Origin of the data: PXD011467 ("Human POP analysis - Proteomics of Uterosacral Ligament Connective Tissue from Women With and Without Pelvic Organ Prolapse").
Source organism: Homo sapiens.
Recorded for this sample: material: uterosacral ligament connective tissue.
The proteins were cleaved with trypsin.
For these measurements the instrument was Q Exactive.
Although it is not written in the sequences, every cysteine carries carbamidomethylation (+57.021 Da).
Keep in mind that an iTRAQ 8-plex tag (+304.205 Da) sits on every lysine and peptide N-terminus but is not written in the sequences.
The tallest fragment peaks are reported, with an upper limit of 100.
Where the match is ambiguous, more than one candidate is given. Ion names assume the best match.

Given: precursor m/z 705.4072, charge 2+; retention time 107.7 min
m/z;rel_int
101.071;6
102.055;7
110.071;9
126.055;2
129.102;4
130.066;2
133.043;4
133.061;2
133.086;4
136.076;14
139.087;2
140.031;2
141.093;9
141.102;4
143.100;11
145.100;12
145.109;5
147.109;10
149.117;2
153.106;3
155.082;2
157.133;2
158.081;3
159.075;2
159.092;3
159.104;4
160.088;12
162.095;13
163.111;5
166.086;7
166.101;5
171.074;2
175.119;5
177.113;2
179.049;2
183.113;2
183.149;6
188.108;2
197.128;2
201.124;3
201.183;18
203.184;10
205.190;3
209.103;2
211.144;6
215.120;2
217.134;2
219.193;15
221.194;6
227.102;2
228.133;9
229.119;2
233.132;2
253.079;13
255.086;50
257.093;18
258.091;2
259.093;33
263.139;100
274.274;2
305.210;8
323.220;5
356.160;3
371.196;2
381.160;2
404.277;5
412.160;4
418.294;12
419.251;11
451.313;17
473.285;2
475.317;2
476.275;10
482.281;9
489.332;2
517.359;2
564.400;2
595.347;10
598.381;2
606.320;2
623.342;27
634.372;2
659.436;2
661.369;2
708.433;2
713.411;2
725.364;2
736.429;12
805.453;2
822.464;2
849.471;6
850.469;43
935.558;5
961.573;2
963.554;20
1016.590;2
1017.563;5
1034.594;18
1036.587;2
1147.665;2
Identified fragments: 166.086 y1; 263.139 y2; 419.251 b1; 476.275 b2; 623.342 b3; 736.429 b4; 850.469 b5; 963.554 b6; 1034.594 b7; 1147.665 b8; 606.320 b3-NH3; 1016.590 b7-H2O; 1017.563 b7-NH3; 595.347 a3; 708.433 a4; 935.558 a6; 305.210 cleaved tag
Match: NGFLNLALPF
Estimated confidence: 0.99
PTMs: only the fixed ones | Molecular formula: C61[13C]7H104N15[15N]O16 | Calculated mass: 1408.8021 Da | Precursor mass error: -1.6 ppm | Cleavages seen: 9 of 9 | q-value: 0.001 | Protein's organism: Homo sapiens | Measured neutral mass: 1408.800 Da | Order not fixed by the main ion series: none